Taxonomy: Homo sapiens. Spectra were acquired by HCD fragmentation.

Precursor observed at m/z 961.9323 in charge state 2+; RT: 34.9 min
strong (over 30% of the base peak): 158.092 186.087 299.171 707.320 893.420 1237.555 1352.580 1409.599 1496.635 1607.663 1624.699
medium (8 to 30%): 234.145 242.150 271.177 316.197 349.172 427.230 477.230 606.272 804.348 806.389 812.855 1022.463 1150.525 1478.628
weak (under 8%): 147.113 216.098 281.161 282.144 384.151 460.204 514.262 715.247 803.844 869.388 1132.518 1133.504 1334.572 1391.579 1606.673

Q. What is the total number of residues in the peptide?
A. Peptide length = 18 residues.

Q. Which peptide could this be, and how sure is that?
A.
- NALQSGN[Deamidated]SQESVTEQDSK [0.99]

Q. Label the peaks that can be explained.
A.
  147.113 y1
  158.092 a2
  186.087 b2
  216.098 internal QS
  234.145 y2
  242.150 internal LQ
  271.177 a3
  281.161 b3-H2O
  282.144 b3-NH3
  299.171 b3
  349.172 y3
  427.230 b4
  460.204 y4-NH3
  477.230 y4
  514.262 b5
  606.272 y5
  707.320 y6
  803.844 y15-H2O++
  806.389 y7
  812.855 y15++
  869.388 y16++
  893.420 y8
  1022.463 y9
  1132.518 y10-H2O
  1133.504 y10-NH3
  1150.525 y10
  1237.555 y11
  1334.572 y12-H2O
  1352.580 y12
  1391.579 y13-H2O
  1409.599 y13
  1478.628 y14-H2O
  1496.635 y14
  1606.673 y15-H2O
  1607.663 y15-NH3
  1624.699 y15

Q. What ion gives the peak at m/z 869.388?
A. The annotation at m/z 869.388 is y16++, which stands for the last 16 residues (LQSGNSQESVTEQDSK), charge 2+.